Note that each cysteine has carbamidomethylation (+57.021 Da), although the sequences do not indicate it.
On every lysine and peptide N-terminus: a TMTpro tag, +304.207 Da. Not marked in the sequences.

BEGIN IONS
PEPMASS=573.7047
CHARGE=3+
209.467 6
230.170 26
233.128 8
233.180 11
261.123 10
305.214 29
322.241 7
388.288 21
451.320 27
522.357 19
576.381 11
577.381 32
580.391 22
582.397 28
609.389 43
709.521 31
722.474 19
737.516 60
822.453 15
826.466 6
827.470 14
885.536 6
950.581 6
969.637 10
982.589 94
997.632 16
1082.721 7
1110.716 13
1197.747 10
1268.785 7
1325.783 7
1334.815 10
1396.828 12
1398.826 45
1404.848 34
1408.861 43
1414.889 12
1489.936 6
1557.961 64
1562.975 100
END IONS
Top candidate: KPYLSAK
Conf.: confident
Modified residues: only the fixed ones; Cleavages seen: 6 of 6; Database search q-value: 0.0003; Protein's organism: Python bivittatus; Measured neutral mass: 1718.092 Da; Order not shown by the fragments: none
Identified fragments:
982.59,y6
737.52,b1
609.39,y3
709.52,a1
305.21,cleaved tag
451.32,y1
522.36,y2
722.47,y4
997.63,b3
1110.72,b4
969.64,a3
1197.75,b5
1082.72,a4
1268.79,b6
885.54,y5

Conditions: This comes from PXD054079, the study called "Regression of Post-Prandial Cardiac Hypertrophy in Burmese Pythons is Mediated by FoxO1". This sample is of Python bivittatus origin. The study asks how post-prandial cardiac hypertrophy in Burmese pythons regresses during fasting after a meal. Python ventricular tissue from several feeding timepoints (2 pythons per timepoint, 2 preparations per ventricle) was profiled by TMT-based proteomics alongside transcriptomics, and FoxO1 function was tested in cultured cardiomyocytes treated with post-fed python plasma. Sample conditions: material: heart ventricle tissue; mixed: pooled feeding timepoints (TMT multiplex). Proteins were digested with trypsin. Acquisition was done on Q Exactive HF-X. Fragment m/z values are singly charged equivalents where a charge could be assigned, and as recorded otherwise.